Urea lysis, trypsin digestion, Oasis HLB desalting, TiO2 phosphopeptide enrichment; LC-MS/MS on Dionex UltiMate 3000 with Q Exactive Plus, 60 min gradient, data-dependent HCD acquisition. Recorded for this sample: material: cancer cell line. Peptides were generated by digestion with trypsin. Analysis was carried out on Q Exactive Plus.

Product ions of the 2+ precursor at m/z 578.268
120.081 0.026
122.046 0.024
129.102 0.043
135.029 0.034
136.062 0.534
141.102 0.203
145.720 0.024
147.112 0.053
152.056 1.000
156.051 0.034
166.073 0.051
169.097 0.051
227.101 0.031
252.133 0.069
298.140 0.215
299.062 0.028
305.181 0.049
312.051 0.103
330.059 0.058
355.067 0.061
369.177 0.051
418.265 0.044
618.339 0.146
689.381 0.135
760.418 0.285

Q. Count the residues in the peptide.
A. 11 amino acid residues.

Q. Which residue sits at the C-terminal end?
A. Lysine, i.e. K.

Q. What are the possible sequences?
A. S(ph)VEAAAELSAK
Confidence: firm

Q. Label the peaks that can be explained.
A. 760.418 y8 | 298.140 b3-H3PO4 | 618.339 y6 | 689.381 y7 | 147.112 y1 | 169.097 b2-H3PO4 | 369.177 b4-H3PO4 | 305.181 y3 | 418.265 y4 | 129.102 y1-H2O

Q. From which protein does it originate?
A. Parathymosin (PTMS, P20962), residues 5 to 15.

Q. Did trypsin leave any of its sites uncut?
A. The peptide contains none.

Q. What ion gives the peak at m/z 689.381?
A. The ion at m/z 689.381 is y7, corresponding to the last 7 residues (AAELSAK), charge 1+.